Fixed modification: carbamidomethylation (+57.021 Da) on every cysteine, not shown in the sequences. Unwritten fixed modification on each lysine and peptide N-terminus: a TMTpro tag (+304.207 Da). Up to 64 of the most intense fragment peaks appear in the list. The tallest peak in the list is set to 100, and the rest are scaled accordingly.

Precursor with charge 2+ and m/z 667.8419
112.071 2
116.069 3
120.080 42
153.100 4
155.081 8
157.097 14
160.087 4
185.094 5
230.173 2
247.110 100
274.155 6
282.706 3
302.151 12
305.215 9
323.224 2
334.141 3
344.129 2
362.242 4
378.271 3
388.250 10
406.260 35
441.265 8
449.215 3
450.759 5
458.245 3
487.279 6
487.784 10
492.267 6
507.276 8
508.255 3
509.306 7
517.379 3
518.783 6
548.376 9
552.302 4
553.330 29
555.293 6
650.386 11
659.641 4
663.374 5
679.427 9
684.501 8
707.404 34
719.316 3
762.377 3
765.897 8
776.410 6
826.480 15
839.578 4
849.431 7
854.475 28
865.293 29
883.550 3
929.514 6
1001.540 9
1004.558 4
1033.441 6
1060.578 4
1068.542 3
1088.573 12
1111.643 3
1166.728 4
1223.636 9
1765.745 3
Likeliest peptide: TFPGFFSPM - secure, 99%
Mods: only the fixed ones; Monoisotopic mass: 1333.6701 Da; Precursor mass error: -0.7 ppm; Backbone bonds with an ion: 7 of 8; Source protein: Fibrinogen alpha chain (FGA, P02671); Position in protein: 528-536; Precursor neutral mass: 1333.669 Da
Fragment annotation: immonium F at 120.080, internal-PG at 155.081, internal-SP-CO at 157.097, internal-SP at 185.094, y2 at 247.110, internal-FPG at 302.151, cleaved tag at 305.215, y3 at 334.141, a1 at 378.271, b1 at 406.260, internal-FPGF at 449.215, b2 at 553.330, b3 at 650.386, b4 at 707.404, a5 at 826.480, b5 at 854.475, b6 at 1001.540, a7 at 1060.578, b7 at 1088.573

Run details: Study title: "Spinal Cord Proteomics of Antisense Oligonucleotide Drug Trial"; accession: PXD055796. The biological source of the sample is Homo sapiens. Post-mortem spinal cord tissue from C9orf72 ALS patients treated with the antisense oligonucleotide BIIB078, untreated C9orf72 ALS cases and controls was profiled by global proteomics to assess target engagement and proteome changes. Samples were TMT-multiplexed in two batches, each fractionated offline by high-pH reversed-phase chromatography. The digest was prepared with trypsin. Setup: Orbitrap Astral, HCD.